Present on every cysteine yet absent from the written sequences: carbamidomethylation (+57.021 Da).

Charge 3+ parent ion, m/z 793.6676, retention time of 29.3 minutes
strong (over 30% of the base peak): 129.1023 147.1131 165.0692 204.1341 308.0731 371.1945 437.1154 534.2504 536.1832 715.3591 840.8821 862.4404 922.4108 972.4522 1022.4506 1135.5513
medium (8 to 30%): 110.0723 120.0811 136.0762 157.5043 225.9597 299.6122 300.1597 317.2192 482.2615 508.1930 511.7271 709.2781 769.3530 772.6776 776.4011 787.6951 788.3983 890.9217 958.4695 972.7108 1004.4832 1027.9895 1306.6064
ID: M[+15.9949]CEVYGSTEGNLCFM[+15.9949]NHIGK
Conf.: secure, 99%
Modifications: oxidation on M1 and oxidation on M15
Monoisotopic mass: 2377.9800 Da
Matched intensity: 62%
Cleavages seen: 12 of 19
Residues whose order the peaks leave open: M1-C2, G6-E9, G10-N11, M15-H17
Labelled peaks: 147.11 y1, 204.13 y2, 317.22 y3, 715.36 y6, 862.44 y7, 1022.45 y8, 511.73 y8^2, 1135.55 y9, 1306.61 y11, 840.88 y15^2, 922.41 y16^2, 308.07 b2, 437.12 b3, 536.18 b4, 129.10 y1-18, 508.19 a4, 110.07 immonium H, 120.08 immonium F, 136.08 immonium Y

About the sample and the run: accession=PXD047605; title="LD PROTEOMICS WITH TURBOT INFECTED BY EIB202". The sample comes from Scophthalmus maximus. Recorded for this sample: material: liver lipid droplets; time: 48 hours post-injection; treatment: PBS injection (control). Protein cleavage by trypsin. Instrument: Q Exactive HF (fragmentation by HCD).